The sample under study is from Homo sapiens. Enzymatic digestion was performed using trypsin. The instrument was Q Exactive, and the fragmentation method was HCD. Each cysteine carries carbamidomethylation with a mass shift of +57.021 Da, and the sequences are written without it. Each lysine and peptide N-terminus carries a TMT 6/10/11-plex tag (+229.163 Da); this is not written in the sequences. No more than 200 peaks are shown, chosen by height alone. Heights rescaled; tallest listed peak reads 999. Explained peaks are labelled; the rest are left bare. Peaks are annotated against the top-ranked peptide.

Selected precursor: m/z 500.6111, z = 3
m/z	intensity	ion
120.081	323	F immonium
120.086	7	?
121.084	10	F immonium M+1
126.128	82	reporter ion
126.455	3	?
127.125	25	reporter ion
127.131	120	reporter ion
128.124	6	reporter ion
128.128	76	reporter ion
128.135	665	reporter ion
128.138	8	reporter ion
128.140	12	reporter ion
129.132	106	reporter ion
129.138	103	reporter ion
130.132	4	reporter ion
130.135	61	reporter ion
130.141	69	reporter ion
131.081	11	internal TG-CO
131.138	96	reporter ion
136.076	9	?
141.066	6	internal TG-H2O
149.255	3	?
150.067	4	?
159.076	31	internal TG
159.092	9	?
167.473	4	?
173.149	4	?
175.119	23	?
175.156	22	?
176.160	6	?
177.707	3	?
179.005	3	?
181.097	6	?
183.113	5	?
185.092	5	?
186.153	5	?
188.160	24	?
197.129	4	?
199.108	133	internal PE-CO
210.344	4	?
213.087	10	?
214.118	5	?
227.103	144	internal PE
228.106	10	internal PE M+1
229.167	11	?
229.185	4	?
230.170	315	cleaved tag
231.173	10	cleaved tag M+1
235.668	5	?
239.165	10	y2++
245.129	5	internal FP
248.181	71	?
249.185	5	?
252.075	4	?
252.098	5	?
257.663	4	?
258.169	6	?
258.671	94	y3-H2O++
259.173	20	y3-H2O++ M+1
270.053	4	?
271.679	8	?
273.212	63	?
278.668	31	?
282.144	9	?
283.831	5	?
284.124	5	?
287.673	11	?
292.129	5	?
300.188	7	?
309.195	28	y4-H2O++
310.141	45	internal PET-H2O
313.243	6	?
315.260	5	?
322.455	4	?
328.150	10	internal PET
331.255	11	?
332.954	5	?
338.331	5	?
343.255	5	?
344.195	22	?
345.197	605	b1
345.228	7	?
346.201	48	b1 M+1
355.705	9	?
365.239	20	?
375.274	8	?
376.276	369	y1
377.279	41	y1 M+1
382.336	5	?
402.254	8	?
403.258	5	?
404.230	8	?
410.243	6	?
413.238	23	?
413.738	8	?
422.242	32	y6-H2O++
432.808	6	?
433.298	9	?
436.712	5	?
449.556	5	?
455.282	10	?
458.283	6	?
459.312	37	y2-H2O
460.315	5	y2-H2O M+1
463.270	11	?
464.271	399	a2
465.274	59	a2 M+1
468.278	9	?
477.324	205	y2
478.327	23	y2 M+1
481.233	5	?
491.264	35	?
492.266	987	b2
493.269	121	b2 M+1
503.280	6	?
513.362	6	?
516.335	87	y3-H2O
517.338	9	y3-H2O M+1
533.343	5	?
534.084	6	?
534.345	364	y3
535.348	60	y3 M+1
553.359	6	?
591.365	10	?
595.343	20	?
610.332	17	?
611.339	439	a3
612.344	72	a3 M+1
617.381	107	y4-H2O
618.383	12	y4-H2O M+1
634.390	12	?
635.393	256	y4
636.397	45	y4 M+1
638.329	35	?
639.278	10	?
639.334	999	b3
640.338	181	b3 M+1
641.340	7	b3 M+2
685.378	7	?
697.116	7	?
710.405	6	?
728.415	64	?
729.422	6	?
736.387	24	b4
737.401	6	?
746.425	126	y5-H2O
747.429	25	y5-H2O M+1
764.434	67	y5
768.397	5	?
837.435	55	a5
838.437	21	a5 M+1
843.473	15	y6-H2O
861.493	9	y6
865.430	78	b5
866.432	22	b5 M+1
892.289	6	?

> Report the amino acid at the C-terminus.
It is lysine (K).

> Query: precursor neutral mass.
Computed: 1498.811 Da. Method: (m/z − 1.00728) × 3.

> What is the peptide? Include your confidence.
DFFPETGTK
Chance of being right: 99%
Other candidates: n/a